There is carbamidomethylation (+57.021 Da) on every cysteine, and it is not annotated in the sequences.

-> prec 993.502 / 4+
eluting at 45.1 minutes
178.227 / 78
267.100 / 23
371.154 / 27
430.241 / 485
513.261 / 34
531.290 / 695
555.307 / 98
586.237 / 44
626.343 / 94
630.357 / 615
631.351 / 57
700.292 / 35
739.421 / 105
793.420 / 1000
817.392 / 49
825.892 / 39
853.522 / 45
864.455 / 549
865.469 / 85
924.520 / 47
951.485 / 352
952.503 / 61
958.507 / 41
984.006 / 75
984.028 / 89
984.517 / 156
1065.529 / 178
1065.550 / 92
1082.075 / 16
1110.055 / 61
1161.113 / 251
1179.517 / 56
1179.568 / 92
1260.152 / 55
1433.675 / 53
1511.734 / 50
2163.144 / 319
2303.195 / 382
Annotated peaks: int. PSEG = 371.154, y4 = 430.241, y5 = 531.290, b6 = 555.307, b7 = 626.343, y6 = 630.357, b8 = 739.421, y7 = 793.420, y16^2+ = 825.892, y8 = 864.455, b10 = 924.520, y9 = 951.485, b20^2+ = 984.028, y10 = 1065.529, b22^2+ = 1082.075, b24^2+ = 1161.113, y11 = 1179.568, b22 = 2163.144, b24-H2O = 2303.195
Matches:
  ISSGPIALNASNQSLNSVGRPVSAPSEGTNNSAYVTPSAR: 0.90
PTMs: none; Formula: C166H272N52O61; Theoretical neutral mass: 3969.9780 Da; Explained intensity: 83%; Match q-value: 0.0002; Precursor neutral mass: 3969.979 Da; Stretches of unproven order: I1-I6, N9-A10, S11-R20, P21-V22, S23-A24, P25-T29, P37-R40

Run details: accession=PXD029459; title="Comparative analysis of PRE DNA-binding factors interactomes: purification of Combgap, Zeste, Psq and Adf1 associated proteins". In terms of species, the sample is from Drosophila melanogaster. Recorded for this sample: strain: S2 cells; material: nuclear extract; extract: immunoprecipitation eluate. Proteolysis: trypsin. Run on Orbitrap Fusion Lumos.